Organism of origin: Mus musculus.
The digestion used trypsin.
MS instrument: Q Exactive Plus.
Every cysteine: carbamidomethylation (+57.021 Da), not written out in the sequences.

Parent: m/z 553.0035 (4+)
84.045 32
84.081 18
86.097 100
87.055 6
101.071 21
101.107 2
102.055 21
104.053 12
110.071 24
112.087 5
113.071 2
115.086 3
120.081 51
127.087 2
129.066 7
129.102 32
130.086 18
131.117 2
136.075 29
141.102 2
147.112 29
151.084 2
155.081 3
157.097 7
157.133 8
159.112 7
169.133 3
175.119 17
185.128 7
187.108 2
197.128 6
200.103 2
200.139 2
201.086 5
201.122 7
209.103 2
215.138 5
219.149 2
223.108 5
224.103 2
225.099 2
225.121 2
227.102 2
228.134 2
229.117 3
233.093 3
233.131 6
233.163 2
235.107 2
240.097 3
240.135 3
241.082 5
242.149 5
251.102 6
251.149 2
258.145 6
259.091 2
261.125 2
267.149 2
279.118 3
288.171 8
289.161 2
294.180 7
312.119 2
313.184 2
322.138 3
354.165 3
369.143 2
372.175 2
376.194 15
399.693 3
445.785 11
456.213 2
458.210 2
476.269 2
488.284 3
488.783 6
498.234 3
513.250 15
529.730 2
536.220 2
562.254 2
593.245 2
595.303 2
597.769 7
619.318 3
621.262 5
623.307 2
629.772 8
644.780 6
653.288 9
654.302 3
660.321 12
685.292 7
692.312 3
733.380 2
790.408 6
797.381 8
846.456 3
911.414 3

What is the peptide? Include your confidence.
1) VGTMSYALQAEM[Oxidation]NHFHSNR (99%)

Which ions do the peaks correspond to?
84.045 -> immonium E-H2O, 86.097 -> immonium L/I, 87.055 -> immonium N, 101.071 -> immonium Q, 102.055 -> immonium E, 104.053 -> immonium M, 110.071 -> immonium H, 112.087 -> immonium R-NH3, 120.081 -> immonium F, 129.102 -> a2, 136.075 -> immonium Y, 157.097 -> b2, 157.133 -> internal AL-CO, 175.119 -> y1, 185.128 -> internal AL, 200.103 -> internal QA, 201.086 -> internal AE, 223.108 -> internal SY-CO, 225.099 -> internal HS, 233.093 -> internal TM, 235.107 -> internal YA, 240.135 -> b3-H2O, 242.149 -> internal LQ, 251.102 -> internal SY, 258.145 -> b3, 289.161 -> y2, 313.184 -> internal ALQ, 322.138 -> internal SYA, 376.194 -> y3, 456.213 -> y7++, 458.210 -> b5-H2O, 513.250 -> y4, 529.730 -> y8++, 597.769 -> y10-CH4SO++, 621.262 -> b6-H2O, 629.772 -> y10++, 660.321 -> y5, 685.292 -> y11-NH3++, 692.312 -> b7-H2O, 797.381 -> y6, 911.414 -> y7

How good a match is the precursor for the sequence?
The error is +0.4 ppm relative to the theoretical m/z of 553.0033.

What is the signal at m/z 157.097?
m/z 157.097 is labelled b2, which refers to the first 2 residues (VG), charge 1+.

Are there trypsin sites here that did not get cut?
Zero missed sites.